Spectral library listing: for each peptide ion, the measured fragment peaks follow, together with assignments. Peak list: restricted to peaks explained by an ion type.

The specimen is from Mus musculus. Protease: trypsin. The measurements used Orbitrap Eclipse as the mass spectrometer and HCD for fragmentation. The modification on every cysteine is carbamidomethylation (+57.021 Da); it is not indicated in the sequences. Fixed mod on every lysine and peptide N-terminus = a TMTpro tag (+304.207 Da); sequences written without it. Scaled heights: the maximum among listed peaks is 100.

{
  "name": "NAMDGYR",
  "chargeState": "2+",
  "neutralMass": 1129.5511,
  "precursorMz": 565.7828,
  "peaks": [[136.076, 13, "imm(Y)"], [158.092, 9, "y(1)-NH3"], [175.119, 25, "y(1)"], [193.097, 9, "internal GY-CO"], [221.092, 3, "internal GY"], [305.214, 3, "cleaved tag"], [321.156, 4, "y(2)-NH3"], [338.182, 3, "y(2)"], [378.177, 5, "y(3)-NH3"], [395.203, 100, "y(3)"], [419.257, 9, "b(1)"], [462.299, 3, "a(2)"], [490.294, 13, "b(2)"], [493.204, 4, "y(4)-NH3"], [510.230, 3, "y(4)"], [621.334, 5, "b(3)"], [641.271, 2, "y(5)"], [712.307, 4, "y(6)"], [736.361, 18, "b(4)"], [793.381, 11, "b(5)"]]
}
Match confidence: 0.99

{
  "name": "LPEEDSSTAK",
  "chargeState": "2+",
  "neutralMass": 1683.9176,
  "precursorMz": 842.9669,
  "peaks": [[199.107, 7, "internal PE-CO"], [227.102, 12, "internal PE"], [305.214, 69, "cleaved tag"], [356.145, 7, "internal PEE"], [390.303, 73, "a(1)"], [418.298, 100, "b(1)"], [451.319, 36, "y(1)"], [471.171, 16, "internal PEED"], [522.356, 17, "y(2)"], [558.203, 5, "internal PEEDS"], [623.404, 15, "y(3)"], [644.393, 5, "b(3)"], [710.436, 13, "y(4)"], [797.467, 23, "y(5)"], [888.461, 9, "b(5)"], [912.495, 8, "y(6)"], [947.505, 4, "a(6)"], [975.493, 4, "b(6)"], [1041.535, 7, "y(7)"], [1249.621, 4, "y(9)-H2O"], [1267.632, 33, "y(9)"]]
}
Match confidence: 0.99

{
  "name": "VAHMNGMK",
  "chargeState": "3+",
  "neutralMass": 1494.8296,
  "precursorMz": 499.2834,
  "peaks": [[110.071, 67, "imm(H)"], [209.103, 4, "internal AH"], [305.214, 17, "cleaved tag"], [306.693, 28, "b(3)^2+"], [376.288, 9, "a(1)"], [404.282, 36, "b(1)"], [429.234, 5, "b(5)^2+"], [447.324, 4, "a(2)"], [451.319, 37, "y(1)"], [457.745, 10, "b(6)^2+"], [475.319, 100, "b(2)"], [582.360, 7, "y(2)"], [584.383, 8, "a(3)"], [612.378, 18, "b(3)"], [639.381, 19, "y(3)"], [736.398, 4, "y(4)-NH3"], [753.424, 15, "y(4)"], [884.464, 6, "y(5)"]]
}
Match confidence: 0.99